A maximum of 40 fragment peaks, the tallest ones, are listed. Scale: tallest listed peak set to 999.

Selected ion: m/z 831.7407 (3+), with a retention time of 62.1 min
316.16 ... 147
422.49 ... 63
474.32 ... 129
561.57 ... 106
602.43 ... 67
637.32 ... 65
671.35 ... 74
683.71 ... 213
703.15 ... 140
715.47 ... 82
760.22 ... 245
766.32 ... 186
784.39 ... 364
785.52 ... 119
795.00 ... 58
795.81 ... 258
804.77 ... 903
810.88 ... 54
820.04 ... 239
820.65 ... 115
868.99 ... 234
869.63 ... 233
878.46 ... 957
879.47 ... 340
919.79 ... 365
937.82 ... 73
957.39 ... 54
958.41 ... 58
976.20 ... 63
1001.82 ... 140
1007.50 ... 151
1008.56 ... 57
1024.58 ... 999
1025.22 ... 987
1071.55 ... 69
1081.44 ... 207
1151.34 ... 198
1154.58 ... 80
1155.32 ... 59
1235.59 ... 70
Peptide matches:
  QGM(ox)LPLTFANPADYDKIQPSDR: high, 99%
Modified residues: oxidation on M3 | Elemental formula: C109H169N29O36S | Theoretical neutral mass: 2492.2006 Da | Precursor mass error: -0.1 ppm | Explained intensity: 41% | Bonds covered: 14 of 21 | Precursor neutral mass: 2492.200 Da
Assigned peaks: 1024.58 = y18++; 919.79 = y16++; 795.81 = y14++; 760.22 = y13++; 868.99 = y15++; 683.71 = y18+++; 1081.44 = y19++; 1151.34 = b21-H2O++; 316.16 = b3-NH3+; 703.15 = y12++; 474.32 = y4+; 561.57 = y9++; 715.47 = y6+; 1154.58 = y20++; 1071.55 = b10-H2O+; 602.43 = y5+; 422.49 = y7++; 976.20 = y17++; 957.39 = b9-H2O+

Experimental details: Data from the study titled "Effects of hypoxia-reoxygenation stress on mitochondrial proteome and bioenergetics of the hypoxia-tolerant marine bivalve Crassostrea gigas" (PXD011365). The sample derives from Magallana gigas. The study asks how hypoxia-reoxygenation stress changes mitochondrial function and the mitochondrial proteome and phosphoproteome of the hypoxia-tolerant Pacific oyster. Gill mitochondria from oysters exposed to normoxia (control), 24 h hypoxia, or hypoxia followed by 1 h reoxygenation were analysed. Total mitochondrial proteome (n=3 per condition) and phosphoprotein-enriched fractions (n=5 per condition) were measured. Sample conditions: material: gill mitochondria. Enzyme: trypsin. How were the ions fragmented? By CID. Expect fragment mass errors of up to 0.5 m/z.